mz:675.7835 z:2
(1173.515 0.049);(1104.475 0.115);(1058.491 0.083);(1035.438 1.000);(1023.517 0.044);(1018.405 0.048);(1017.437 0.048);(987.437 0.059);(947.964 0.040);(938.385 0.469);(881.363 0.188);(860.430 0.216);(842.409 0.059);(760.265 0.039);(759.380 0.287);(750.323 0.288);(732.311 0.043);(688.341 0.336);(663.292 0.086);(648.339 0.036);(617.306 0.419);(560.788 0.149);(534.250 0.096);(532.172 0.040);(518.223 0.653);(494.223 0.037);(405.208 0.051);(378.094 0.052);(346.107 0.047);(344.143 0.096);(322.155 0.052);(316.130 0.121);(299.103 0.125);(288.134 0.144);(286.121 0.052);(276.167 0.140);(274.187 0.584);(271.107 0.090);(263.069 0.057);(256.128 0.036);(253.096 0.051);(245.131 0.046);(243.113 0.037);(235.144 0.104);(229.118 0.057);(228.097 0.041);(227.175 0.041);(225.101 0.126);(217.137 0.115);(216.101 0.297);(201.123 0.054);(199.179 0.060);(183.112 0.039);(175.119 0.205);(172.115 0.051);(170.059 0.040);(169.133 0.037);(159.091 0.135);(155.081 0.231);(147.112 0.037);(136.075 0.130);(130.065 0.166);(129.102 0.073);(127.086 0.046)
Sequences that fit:
1. WEPGM[+15.9949]AEEETR (firm)
Modifications: oxidation on M5 | Formula: C56H83N15O22S | Monoisotopic mass: 1349.5558 Da | Precursor mass error: -2.5 ppm | Share of listed intensity explained: 38% | Bond coverage: 8 of 10 | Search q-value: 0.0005 | Observed mass: 1349.552 Da | Stretches of unproven order: W1-E2, M5-A6
Fragment ions: [(159.091, "immonium W"), (175.119, "y1+"), (276.167, "y2+"), (288.134, "a2+"), (316.130, "b2+"), (405.208, "y3+"), (518.223, "y9++"), (534.250, "y4+"), (663.292, "y5+"), (881.363, "y7+"), (938.385, "y8+"), (1017.437, "y9-H2O+"), (1018.405, "y9-NH3+"), (1035.438, "y9+")]

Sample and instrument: Enzymatic digestion was performed using trypsin. The measurements used Q Exactive as the mass spectrometer and HCD for fragmentation.